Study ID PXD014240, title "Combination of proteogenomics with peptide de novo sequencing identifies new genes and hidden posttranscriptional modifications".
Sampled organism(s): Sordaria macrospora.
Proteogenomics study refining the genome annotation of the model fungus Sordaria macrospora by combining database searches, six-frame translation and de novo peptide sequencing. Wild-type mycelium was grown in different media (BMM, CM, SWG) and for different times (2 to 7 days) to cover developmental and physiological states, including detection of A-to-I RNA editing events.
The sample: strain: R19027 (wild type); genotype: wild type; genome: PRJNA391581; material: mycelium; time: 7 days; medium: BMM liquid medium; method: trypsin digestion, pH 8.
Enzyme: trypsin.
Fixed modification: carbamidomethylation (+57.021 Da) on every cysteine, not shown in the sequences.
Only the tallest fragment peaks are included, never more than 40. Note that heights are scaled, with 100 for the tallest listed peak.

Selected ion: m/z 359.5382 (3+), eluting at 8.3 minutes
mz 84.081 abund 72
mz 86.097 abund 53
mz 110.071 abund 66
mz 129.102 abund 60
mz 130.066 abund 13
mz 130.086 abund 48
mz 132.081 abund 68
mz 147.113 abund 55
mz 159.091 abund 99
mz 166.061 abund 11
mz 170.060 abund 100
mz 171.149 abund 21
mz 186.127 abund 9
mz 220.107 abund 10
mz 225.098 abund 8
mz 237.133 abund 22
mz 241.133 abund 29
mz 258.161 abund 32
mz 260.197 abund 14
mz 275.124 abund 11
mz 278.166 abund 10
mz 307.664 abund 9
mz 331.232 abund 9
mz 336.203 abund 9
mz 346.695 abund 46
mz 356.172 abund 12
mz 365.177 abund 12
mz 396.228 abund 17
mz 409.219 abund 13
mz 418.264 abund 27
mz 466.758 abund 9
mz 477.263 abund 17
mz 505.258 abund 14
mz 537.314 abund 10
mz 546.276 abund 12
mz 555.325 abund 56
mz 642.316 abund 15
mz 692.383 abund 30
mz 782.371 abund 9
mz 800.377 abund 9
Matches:
- WVVHHSALK 99%
Theoretical neutral mass: 1075.5927 Da; Precursor error: +0.1 ppm; Share of listed intensity explained: 67%; Bonds covered: 7 of 8; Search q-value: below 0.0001; Precursor neutral mass: 1075.593 Da
Ion assignments:
mz 84.081 abund 72 K-NH3 immonium
mz 86.097 abund 53 L/I immonium
mz 110.071 abund 66 H immonium
mz 129.102 abund 60 y1-H2O
mz 130.066 abund 13 n/a
mz 130.086 abund 48 y1-NH3
mz 132.081 abund 68 n/a
mz 147.113 abund 55 y1
mz 159.091 abund 99 W immonium
mz 166.061 abund 11 n/a
mz 170.060 abund 100 n/a
mz 171.149 abund 21 n/a
mz 186.127 abund 9 n/a
mz 220.107 abund 10 n/a
mz 225.098 abund 8 internal HS
mz 237.133 abund 22 internal VH
mz 241.133 abund 29 n/a
mz 258.161 abund 32 a2
mz 260.197 abund 14 y2
mz 275.124 abund 11 internal HH
mz 278.166 abund 10 y5 2+
mz 307.664 abund 9 n/a
mz 331.232 abund 9 y3
mz 336.203 abund 9 internal VVH
mz 346.695 abund 46 y6 2+
mz 356.172 abund 12 n/a
mz 365.177 abund 12 n/a
mz 396.228 abund 17 y7 2+
mz 409.219 abund 13 internal HSAL
mz 418.264 abund 27 y4
mz 466.758 abund 9 n/a
mz 477.263 abund 17 n/a
mz 505.258 abund 14 n/a
mz 537.314 abund 10 y5-H2O
mz 546.276 abund 12 n/a
mz 555.325 abund 56 y5
mz 642.316 abund 15 n/a
mz 692.383 abund 30 y6
mz 782.371 abund 9 n/a
mz 800.377 abund 9 n/a